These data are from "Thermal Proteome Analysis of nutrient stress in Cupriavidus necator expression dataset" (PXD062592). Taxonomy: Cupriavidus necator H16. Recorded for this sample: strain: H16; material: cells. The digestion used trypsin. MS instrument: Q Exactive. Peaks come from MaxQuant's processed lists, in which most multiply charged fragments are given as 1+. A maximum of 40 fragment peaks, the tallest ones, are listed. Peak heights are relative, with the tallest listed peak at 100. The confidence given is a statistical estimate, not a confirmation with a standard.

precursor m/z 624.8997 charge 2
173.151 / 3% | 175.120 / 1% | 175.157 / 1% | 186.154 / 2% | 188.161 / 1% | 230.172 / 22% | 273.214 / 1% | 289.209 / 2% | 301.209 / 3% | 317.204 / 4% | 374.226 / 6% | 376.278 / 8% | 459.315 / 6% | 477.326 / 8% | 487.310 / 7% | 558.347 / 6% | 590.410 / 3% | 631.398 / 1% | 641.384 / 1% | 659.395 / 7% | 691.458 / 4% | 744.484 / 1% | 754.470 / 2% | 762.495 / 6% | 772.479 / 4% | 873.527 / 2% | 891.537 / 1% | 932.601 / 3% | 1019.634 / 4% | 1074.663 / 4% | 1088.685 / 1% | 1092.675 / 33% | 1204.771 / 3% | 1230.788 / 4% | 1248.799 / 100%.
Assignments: 230.172 -> whole tag; 289.209 -> a1; 317.204 -> b1; 374.226 -> b2; 376.278 -> y1; 459.315 -> a3; 477.326 -> y2; 487.310 -> b3; 558.347 -> b4; 590.410 -> y3; 631.398 -> a5; 641.384 -> b5-H2O; 659.395 -> b5; 691.458 -> y4; 744.484 -> y5-H2O; 754.470 -> b6-H2O; 762.495 -> y5; 772.479 -> b6; 873.527 -> b7; 932.601 -> y7; 1248.799 -> prec
Proposed peptide: [TMT6plex]-SGIATITK[TMT6plex]
Match probability: 99%
Modifications: a TMT 6/10/11-plex tag on the N-terminus and a TMT 6/10/11-plex tag on K8 | Molecular formula: C50[13C]8H103N11[15N]2O16 | Monoisotopic mass: 1247.7855 Da | Precursor error: -0.5 ppm | Protein: 3-oxoacyl-[acyl-carrier-protein] synthase 2 (fabF, Q0K8M3) | Location: 33-40 | Measured neutral mass: 1247.785 Da